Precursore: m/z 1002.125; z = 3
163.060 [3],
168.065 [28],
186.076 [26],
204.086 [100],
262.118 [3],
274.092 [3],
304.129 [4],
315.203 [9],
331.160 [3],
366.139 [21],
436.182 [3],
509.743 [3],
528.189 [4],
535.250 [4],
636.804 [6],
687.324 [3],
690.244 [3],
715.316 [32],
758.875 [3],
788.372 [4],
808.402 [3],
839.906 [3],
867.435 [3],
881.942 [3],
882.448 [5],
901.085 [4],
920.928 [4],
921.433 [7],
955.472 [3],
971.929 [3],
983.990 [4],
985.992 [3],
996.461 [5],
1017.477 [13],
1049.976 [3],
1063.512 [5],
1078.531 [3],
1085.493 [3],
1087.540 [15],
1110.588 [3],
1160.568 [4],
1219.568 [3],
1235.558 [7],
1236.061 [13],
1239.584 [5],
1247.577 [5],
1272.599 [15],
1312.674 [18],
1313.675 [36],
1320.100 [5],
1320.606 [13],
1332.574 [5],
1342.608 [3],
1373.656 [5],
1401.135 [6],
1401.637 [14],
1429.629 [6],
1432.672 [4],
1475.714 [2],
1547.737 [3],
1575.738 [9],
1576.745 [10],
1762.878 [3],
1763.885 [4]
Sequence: SSFNVSDVARPEAAGSPPEEGGC[+57.0215]TEGTPAK (uncertain)
Precursor neutral mass: 3003.353 Da
Labelled peaks:
m/z 315.203: y3
m/z 1332.574: y13
m/z 1429.629: y14
m/z 715.316: y14²⁺
m/z 1235.558: y25²⁺
m/z 436.182: b4
m/z 535.250: b5
m/z 1063.512: b10
m/z 1160.568: b11
m/z 1575.738: b16
m/z 788.372: b16²⁺
m/z 304.129: b3-H2O
m/z 1547.737: a16
m/z 1236.061: y25²⁺ 13C
m/z 1576.745: b16 13C

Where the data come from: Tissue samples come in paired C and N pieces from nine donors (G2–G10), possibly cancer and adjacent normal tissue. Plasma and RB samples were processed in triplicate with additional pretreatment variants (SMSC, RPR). Proteolysis was carried out with trypsin. Fragmentation was carried out by HCD.